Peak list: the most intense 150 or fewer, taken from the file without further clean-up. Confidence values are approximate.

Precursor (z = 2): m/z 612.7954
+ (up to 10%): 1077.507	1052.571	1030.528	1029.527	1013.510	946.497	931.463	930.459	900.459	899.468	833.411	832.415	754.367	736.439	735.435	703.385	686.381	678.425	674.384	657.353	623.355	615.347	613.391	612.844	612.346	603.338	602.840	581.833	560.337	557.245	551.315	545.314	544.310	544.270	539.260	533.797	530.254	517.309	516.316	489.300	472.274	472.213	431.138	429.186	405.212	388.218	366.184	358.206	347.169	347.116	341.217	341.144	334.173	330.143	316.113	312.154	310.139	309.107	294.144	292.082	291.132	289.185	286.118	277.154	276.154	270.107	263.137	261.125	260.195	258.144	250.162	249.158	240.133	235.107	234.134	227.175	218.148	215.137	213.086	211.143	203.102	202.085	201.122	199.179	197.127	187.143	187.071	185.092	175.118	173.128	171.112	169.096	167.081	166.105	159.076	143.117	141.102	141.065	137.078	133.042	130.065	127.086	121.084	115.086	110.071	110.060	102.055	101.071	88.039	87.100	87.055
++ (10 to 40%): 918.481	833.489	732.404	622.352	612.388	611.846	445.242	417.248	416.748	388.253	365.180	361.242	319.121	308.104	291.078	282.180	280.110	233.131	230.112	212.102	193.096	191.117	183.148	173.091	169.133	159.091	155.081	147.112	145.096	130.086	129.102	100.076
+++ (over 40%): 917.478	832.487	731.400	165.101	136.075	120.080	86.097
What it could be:
#1 FC[Carbamidomethyl]WGNAQTLK, 0.99
Calculated mass: 1223.5757 Da; Precursor mass error: +0.4 ppm; Intensity explained: 34%; Species: Sparus aurata; Neutral mass: 1223.576 Da; Residues whose order the peaks leave open: none
Ion assignments: y1 (147.112) | y2 (260.195) | y3 (361.242) | y4 (489.300) | y5 (560.337) | y6 (674.384) | y7 (731.400) | y8 (917.478) | y9 (1077.507) | y9++ (539.260) | b2 (308.104) | y1-H2O (129.102) | y1-NH3 (130.086) | y4-NH3 (472.274) | y6-NH3 (657.353) | y8-H2O (899.468) | y8-NH3 (900.459) | y9-H2O++ (530.254) | a2 (280.110) | int(WGNA) (429.186) | imm. L/I (86.097) | imm. N (87.055) | imm. Q (101.071) | imm. F (120.080) | imm. C(cam) (133.042) | imm. W (159.091) | imm. L/I M+1 (87.100) | imm. F M+1 (121.084) | b2 M+1 (309.107) | y7 M+1 (732.404) | y8 M+1 (918.481)

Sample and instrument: This sample is of Sparus aurata origin. Experimental condition: material: skin mucus; treatment: hypoxia. The protein sample was treated with trypsin for digestion. Instrument: Q Exactive.